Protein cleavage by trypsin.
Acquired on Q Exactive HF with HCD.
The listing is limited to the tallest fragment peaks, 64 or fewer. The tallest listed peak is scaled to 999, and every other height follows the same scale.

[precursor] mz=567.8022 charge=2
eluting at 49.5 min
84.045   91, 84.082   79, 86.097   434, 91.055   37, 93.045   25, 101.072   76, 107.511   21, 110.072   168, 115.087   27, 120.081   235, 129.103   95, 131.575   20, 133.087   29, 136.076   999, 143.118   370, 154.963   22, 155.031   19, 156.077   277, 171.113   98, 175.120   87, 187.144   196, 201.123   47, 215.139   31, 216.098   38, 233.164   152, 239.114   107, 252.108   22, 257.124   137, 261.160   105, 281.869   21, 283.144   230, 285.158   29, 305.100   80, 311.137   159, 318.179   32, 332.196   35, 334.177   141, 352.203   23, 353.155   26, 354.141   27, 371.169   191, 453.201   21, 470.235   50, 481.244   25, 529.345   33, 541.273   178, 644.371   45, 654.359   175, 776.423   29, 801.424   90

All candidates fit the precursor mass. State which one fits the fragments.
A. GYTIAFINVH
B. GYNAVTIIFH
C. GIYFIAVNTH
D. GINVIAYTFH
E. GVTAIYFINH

GIYFIAVNTH, listed as C. A count of matched b and y ions gives 1 for A, 1 for B, 10 for C, 3 for D and 1 for E.

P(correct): 99%
Marked peaks: 86.097 is immonium L/I, 110.072 is immonium H, 120.081 is immonium F, 136.076 is immonium Y, 143.118 is a2+, 156.077 is y1+, 171.113 is b2+, 216.098 is internal-NT, 233.164 is internal-FI-CO, 239.114 is y2-H2O+, 257.124 is y2+, 261.160 is internal-FI, 283.144 is internal-YF-CO, 285.158 is internal-AVN, 311.137 is internal-YF, 332.196 is internal-FIA, 334.177 is b3+, 353.155 is y3-H2O+, 354.141 is y3-NH3+, 371.169 is y3+, 470.235 is y4+, 481.244 is b4+, 541.273 is y5+, 654.359 is y6+, 801.424 is y7+